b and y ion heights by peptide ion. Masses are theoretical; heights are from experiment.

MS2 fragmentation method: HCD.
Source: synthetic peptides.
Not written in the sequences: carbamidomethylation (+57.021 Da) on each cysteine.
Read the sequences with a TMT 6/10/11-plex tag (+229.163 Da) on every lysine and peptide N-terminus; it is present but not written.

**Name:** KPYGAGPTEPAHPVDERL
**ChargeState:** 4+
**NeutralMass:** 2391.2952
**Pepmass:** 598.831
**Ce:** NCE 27
mass  relative abundance  label
288.203  0.03  y2
294.218  0.13  b1^2
364.701  0.26  y6^2
417.246  0.41  y3
424.276  0.02  b3^2
433.230  0.20  y7^2
452.786  0.02  b4^2
488.305  0.03  b5^2
516.816  0.08  b6^2
517.275  0.25  y9^2
532.273  0.05  y4
555.644  0.66  b12^3
587.428  0.07  b1
602.632  0.03  y17^3
615.866  0.13  b8^2
621.017  0.02  b14^3
631.341  0.06  y5
659.360  0.56  b15^3
680.387  0.76  b9^2
702.374  0.03  b16^3
709.357  0.02  y13^2
728.394  1.00  y6
728.914  0.10  b10^2
764.432  0.86  b11^2
773.386  0.03  y15^2
832.962  0.09  b12^2
865.453  0.05  y7
903.444  0.03  y17^2
936.490  0.02  y8
1033.542  0.03  y9
//

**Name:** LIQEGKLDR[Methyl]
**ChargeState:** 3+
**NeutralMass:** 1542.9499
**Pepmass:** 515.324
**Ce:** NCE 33
mass  relative abundance  label
189.135  0.86  y1
304.162  0.01  y2
343.254  0.11  b1
416.266  0.24  y5^2
456.338  0.08  b2
480.787  0.02  y6^2
544.817  0.05  y7^2
564.363  0.09  b6^2
584.397  0.04  b3
601.359  0.14  y8^2
620.905  0.06  b7^2
678.419  1.00  b8^2
713.440  0.06  b4
1201.710  0.02  y8
//

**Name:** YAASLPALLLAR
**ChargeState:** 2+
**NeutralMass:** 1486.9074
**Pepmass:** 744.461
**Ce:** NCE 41
mass  relative abundance  label
175.119  0.87  y1
246.156  0.13  y2
359.240  0.09  y3
393.234  0.71  b1
464.271  0.53  b2
472.324  0.09  y4
535.308  0.47  b3
585.408  0.06  y5
622.340  0.80  b4
656.445  0.04  y6
735.424  1.00  b5
753.498  0.45  y7
832.477  0.06  b6
866.582  0.11  y8
903.514  0.57  b7
953.614  0.19  y9
1016.598  0.20  b8
1024.651  0.24  y10
1095.688  0.42  y11
1129.682  0.06  b9
//

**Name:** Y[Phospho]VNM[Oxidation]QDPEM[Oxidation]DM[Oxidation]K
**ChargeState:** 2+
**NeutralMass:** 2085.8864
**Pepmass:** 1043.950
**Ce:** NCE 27
mass  relative abundance  label
376.276  0.07  y1
473.200  0.09  b1
523.311  0.28  y2
572.268  0.10  b2
638.338  0.03  y3
686.311  0.05  b3
785.373  0.03  y4
833.347  0.03  b4
961.405  0.06  b5
1011.469  1.00  y6
1076.432  0.80  b6
1126.496  0.04  y7
1302.527  0.03  b8
1515.633  0.02  y10
1564.590  0.08  b10
//

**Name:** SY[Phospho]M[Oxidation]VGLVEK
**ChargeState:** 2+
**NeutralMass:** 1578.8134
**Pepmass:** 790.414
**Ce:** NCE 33
mass  relative abundance  label
317.202  0.20  b1
376.276  1.00  y1
505.318  0.50  y2
560.232  0.22  b2
604.387  0.43  y3
707.267  0.15  b3
717.471  0.11  y4
774.492  0.45  y5
806.336  0.11  b4
863.357  0.10  b5
873.561  0.18  y6
976.441  0.14  b6
1075.510  0.09  b7
1204.552  0.09  b8
//

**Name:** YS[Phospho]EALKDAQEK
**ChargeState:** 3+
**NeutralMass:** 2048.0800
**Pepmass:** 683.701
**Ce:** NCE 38
mass  relative abundance  label
376.276  0.71  y1
393.234  0.66  b1
505.318  0.34  y2
560.232  0.08  b2
588.853  0.35  y6^2
615.830  0.19  b6^2
633.377  0.75  y3
673.344  0.42  b7^2
680.914  0.49  y8^2
689.274  0.05  b3
704.414  1.00  y4
708.862  0.05  b8^2
745.435  0.40  y9^2
760.312  0.07  b4
772.892  0.03  b9^2
819.441  0.32  y5
828.934  0.06  y10^2
837.413  0.05  b10^2
873.396  0.02  b5
1176.699  0.03  y6
//